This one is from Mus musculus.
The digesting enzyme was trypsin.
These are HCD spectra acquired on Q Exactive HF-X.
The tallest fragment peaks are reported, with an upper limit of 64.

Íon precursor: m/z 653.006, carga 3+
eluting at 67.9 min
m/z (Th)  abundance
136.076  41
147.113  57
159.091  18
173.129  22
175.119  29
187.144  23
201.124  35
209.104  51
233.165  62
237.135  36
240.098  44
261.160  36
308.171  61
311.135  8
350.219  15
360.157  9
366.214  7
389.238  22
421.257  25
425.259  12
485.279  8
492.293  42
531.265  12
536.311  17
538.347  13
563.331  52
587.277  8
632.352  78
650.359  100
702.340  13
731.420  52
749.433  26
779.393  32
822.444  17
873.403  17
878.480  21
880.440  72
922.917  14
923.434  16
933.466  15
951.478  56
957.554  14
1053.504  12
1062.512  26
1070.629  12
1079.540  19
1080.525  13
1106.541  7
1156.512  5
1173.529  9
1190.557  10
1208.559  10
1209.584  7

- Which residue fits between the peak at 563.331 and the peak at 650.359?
  It works out to 87.028, which fits serine (S) (residue mass 87.032).

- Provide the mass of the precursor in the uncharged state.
  Subtract 1.00728 from the m/z and multiply the result by 3: 1955.996 Da.

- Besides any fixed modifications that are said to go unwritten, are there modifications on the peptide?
  No.

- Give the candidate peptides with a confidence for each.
  AHVLAASVEQATENFLEK
Chance of being right: 0.99

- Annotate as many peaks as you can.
  650.359 = b7; 632.352 = b7-H2O; 880.440 = y7; 233.165 = int FL-CO; 308.171 = b3; 147.113 = y1; 951.478 = y8; 731.420 = b8-H2O; 563.331 = b6; 209.104 = b2; 492.293 = b5; 237.135 = int HV; 261.160 = int FL; 779.393 = y6; 1062.512 = y9-NH3; 749.433 = b8; 421.257 = b4; 389.238 = y3; 878.480 = b9; 1079.540 = y9; 536.311 = y4; 933.466 = y8-H2O; 350.219 = int HVL; 702.340 = b14-H2O^2+; 531.265 = y9-H2O^2+; 1190.557 = y10-H2O; 366.214 = b8-H2O^2+

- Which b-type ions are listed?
  b2, b3, b4, b5, b6, b7, b8 and b9.

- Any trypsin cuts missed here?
  Missed cleavages: none.

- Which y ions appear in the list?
  y1, y3, y4, y6, y7, y8 and y9.

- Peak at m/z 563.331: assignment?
  The peak at m/z 563.331 belongs to b6, i.e. the first 6 residues (AHVLAA), charge 1+.